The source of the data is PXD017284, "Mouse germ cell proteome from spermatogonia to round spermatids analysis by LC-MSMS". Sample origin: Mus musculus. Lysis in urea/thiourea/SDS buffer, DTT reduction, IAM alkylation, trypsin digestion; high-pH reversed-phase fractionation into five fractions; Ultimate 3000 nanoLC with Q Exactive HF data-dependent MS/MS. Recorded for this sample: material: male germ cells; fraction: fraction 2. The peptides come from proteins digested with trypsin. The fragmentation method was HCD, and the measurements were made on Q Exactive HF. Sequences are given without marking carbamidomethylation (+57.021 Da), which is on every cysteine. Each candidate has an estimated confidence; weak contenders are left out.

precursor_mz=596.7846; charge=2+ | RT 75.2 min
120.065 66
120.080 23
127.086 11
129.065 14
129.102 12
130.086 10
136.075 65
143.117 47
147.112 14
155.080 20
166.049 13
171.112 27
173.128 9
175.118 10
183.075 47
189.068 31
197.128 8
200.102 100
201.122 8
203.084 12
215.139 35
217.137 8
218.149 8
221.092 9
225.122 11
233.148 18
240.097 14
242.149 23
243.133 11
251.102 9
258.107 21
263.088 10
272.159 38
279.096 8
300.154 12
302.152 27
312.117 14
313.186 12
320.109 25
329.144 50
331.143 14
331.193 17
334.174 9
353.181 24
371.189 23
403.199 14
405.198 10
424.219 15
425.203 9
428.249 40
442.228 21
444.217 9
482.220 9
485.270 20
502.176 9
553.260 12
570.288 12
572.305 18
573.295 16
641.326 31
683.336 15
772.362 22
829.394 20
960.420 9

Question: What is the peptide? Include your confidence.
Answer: AQELQAMMGLT, probability 0.99

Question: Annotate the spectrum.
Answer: y1 120.065, b2-NH3 183.075, b2 200.102, y2-H2O 215.139, y2 233.148, y3-H2O 272.159, MGL internal 302.152, b3-NH3 312.117, LQA internal 313.186, MMG internal 320.109, b3 329.144, QAM internal 331.143, QEL-H2O internal 353.181, QEL internal 371.189, y4-H2O 403.199, b4-H2O 424.219, b4-NH3 425.203, b4 442.228, b5-NH3 553.260, b5 570.288, b6 641.326, b7 772.362, b9 960.420

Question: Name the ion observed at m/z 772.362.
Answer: m/z 772.362: b7, the first 7 residues (AQELQAM), charge 1+.

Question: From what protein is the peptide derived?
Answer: Importin-4 (Ipo4, Q8VI75), residues 1072 to 1082.